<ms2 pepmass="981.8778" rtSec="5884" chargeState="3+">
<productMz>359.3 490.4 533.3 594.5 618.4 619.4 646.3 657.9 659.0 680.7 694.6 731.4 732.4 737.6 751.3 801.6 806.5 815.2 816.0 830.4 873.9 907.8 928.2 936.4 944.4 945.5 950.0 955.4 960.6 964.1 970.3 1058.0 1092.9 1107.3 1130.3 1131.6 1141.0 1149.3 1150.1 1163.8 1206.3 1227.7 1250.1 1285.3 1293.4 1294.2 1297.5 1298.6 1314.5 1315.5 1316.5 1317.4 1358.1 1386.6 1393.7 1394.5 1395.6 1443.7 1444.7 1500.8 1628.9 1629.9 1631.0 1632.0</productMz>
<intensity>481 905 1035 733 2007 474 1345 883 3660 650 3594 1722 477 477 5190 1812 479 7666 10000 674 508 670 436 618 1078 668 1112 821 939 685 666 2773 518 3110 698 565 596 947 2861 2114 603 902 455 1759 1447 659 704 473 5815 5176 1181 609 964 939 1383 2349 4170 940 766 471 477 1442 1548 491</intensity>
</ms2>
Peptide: [TMT6plex]-ESSLPSK[TMT6plex]EALEPSGENVIQNK[TMT6plex] - 0.99
Modifications: a TMT 6/10/11-plex tag on the N-terminus, a TMT 6/10/11-plex tag on K7 and a TMT 6/10/11-plex tag on K21; Share of listed intensity explained: 62%; Bond coverage: 12 of 20; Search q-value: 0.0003; Protein: Erlin-1 (ERLIN1, O75477)
Peak annotations:
ion	m/z
y2	490.4
y3	618.4
y4	731.4
y6	944.4
y10	1314.5
y10(2+)	657.9
y11	1443.7
y17(2+)	1150.1
y18(2+)	1206.3
y20(2+)	1293.4
b3	533.3
b4	646.3
b7(2+)	594.5
b8(2+)	659.0
b9(2+)	694.6
b10	1500.8
b10(2+)	751.3
b11	1629.9
b11(2+)	816.0
b17(2+)	1107.3
b18(2+)	1163.8
b19(2+)	1227.7
b16(2+) or y15(2+)	1058.0
y3 isotope	619.4
y4 isotope	732.4
y6 isotope	945.5
y10 isotope	1315.5
y11 isotope	1444.7
b11 isotope	1631.0

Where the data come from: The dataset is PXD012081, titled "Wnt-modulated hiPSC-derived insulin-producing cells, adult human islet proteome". Biological source: Homo sapiens. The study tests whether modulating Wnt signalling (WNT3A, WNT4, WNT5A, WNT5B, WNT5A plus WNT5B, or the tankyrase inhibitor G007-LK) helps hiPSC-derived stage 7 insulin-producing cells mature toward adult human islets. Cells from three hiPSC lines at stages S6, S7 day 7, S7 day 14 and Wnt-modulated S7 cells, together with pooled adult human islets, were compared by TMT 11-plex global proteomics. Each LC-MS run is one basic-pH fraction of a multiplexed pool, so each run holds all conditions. Recorded for this sample: run type: fraction series; material: hiPSC-derived pancreatic endocrine cells and adult pancreatic islets (mixed in TMT pool); extract: basic pH reversed-phase peptide fraction. Digest: trypsin. Instrument and fragmentation method: Orbitrap Fusion, CID. Fragments were measured at unit resolution, so match them within 0.5 m/z.